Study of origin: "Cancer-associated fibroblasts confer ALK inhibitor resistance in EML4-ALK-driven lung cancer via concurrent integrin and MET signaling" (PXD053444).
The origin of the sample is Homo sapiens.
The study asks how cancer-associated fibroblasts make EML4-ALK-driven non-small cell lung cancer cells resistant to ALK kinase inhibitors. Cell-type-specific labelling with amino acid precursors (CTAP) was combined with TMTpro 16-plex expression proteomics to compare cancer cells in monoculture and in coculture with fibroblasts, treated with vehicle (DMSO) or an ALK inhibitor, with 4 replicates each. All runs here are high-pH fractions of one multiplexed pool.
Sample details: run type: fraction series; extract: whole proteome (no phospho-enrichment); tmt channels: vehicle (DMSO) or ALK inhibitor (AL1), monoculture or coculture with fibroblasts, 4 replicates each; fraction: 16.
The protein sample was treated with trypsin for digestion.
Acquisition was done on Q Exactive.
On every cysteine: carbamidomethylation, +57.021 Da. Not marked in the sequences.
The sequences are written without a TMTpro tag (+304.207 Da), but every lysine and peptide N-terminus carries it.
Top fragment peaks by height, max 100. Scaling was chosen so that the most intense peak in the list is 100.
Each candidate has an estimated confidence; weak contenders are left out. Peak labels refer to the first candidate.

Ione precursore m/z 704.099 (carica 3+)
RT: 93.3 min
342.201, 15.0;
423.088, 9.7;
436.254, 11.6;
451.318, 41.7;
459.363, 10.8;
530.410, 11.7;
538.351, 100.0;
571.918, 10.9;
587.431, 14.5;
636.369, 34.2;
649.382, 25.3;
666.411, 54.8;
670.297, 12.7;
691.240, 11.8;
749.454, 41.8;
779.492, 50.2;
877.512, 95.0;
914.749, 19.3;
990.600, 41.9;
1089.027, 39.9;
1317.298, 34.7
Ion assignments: {"LVE internal": 342.201, "b_1": 436.254, "y_1": 451.318, "y_2": 538.351, "b_3": 636.369, "y_3-NH3": 649.382, "y_3": 666.411, "b_4": 749.454, "y_4": 779.492, "b_5": 877.512, "b_6": 990.600}
ID: MSLLQLVEILQSK
ID confidence: 0.99
Molecular formula: C83[13C]14H170N18[15N]4O26S
Explained intensity: 74%
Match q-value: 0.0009
Protein match: Unconventional myosin-Ic (MYO1C, O00159)
Protein positions: 606-618
Taxon: Homo sapiens
Order not shown by the fragments: S2-L3, V7-I9